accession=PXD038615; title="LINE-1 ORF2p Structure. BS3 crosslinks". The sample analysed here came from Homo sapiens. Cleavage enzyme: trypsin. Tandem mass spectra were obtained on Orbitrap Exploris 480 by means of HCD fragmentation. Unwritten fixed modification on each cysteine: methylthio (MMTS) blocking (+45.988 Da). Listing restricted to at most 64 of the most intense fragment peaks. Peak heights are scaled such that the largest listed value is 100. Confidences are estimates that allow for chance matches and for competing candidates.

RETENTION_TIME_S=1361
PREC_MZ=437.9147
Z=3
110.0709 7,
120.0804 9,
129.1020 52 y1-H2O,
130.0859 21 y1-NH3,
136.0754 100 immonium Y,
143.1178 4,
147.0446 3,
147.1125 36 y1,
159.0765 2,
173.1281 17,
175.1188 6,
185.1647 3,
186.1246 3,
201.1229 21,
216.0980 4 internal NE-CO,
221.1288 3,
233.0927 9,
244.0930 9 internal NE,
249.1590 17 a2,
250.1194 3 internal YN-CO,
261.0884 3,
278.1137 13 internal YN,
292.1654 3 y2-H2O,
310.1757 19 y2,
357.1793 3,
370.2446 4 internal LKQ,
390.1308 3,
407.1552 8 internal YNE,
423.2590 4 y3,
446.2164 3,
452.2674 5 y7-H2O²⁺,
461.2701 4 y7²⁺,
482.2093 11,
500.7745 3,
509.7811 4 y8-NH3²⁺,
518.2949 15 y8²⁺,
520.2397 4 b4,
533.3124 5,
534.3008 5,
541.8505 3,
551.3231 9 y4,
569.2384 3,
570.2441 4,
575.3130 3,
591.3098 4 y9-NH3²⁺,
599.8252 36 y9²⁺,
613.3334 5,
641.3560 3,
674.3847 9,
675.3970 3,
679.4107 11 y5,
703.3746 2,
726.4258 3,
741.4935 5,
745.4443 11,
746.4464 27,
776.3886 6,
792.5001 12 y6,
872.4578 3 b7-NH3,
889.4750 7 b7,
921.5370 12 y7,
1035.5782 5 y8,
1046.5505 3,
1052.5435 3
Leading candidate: IYNELKQIYK [99%]
PTMs: none; Theoretical neutral mass: 1310.7234 Da; Explained intensity: 66%; Cleavages seen: 9 of 9; Protein: LINE-1 retrotransposable element ORF2 protein (O00370); Protein positions: 1053-1062; Species: Homo sapiens; Measured neutral mass: 1310.722 Da; Residues whose order the peaks leave open: none